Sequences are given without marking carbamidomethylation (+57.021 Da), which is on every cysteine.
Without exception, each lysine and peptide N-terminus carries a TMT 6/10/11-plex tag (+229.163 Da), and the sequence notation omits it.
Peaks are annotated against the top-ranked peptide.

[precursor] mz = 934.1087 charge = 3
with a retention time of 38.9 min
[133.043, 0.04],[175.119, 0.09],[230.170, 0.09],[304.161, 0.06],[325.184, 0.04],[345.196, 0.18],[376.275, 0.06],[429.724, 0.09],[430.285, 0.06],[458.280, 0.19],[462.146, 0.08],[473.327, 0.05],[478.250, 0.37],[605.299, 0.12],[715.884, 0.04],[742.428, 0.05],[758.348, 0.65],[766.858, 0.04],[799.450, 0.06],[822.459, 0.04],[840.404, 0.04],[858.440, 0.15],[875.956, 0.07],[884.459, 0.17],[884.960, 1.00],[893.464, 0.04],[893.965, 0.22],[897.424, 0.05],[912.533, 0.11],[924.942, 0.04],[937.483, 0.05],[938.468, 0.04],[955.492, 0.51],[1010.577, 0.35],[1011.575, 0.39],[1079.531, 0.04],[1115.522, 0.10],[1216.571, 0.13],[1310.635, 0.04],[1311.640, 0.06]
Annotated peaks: y1 +R = 175.119; y5 = 605.299; y8 +PGV = 858.440; y8(2+) = 429.724; y9 +P = 955.492; y9(2+) = 478.250; y10 +C = 1115.522; y11 +T = 1216.571; b6 = 840.404; b7 +G = 897.424; y9-18 = 937.483; y9-17 = 938.468; y12-18 = 1311.640; b6-98 = 742.428; b7-98 = 799.450; b8-98 = 912.533; b9-18 = 1079.531; a3 = 473.327; imm(C(cam)) = 133.043; whole tag = 230.170
Peptide: ASIS(+79.97)TAGLSGSDDITCPPGVTQSNR (uncertain, 55%) or AS(+79.97)ISTAGLSGSDDITCPPGVTQSNR (outside chance, 20%) or ASIST(+79.97)AGLSGSDDITCPPGVTQSNR (outside chance, 15%)
The peaks do not settle the modification site.
Taxon: Danio rerio
Precursor neutral mass: 2799.304 Da

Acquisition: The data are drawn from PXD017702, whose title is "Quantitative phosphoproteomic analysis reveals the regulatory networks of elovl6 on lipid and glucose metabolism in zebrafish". The sample was prepared from Danio rerio. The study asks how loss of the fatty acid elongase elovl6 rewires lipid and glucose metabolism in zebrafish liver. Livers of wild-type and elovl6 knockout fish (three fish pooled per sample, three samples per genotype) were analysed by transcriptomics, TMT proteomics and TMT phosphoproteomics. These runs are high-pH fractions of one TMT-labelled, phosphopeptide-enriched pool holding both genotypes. The sample: material: liver; extract: IMAC phosphopeptide enrichment; tmt mix: wild type and elovl6 knockout livers. Digestion protease: trypsin. The instrument in this experiment was Q Exactive Plus; ions were fragmented by HCD.